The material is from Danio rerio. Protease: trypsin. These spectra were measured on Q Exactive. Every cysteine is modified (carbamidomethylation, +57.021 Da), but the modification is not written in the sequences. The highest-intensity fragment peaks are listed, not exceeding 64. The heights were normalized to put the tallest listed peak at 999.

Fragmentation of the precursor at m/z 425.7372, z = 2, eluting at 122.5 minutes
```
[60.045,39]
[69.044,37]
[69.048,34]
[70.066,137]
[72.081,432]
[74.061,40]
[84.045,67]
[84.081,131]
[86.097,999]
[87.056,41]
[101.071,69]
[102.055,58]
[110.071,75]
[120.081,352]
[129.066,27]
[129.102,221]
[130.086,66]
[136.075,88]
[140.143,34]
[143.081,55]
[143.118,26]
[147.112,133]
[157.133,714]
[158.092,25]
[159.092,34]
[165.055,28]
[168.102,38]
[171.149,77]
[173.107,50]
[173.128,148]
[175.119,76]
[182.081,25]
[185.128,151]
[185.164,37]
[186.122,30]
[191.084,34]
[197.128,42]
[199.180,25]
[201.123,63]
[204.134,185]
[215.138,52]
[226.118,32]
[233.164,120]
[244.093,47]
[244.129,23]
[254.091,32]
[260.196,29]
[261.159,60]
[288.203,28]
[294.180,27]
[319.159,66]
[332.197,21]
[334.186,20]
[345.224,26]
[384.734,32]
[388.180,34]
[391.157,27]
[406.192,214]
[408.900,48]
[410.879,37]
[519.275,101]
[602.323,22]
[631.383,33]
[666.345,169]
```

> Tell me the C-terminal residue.
K (lysine).

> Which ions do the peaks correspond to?
147.112,y1
204.134,y2
319.159,y3
406.192,y4
519.275,y5
666.345,y6
185.128,b2
332.197,b3
129.102,y1-H2O
130.086,y1-NH3
186.122,y2-H2O
388.180,y4-H2O
157.133,a2
173.128,int(LS-CO)
201.123,int(LS)
233.164,int(IF-CO)
261.159,int(IF)
60.045,Imm-S
84.081,Imm-K-NH3
86.097,Imm-L/I
120.081,Imm-F

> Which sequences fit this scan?
AIFLSDGK
P(correct): 0.99

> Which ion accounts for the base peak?
The m/z 86.097 peak is Imm-L/I, meaning the immonium ion of leucine or isoleucine.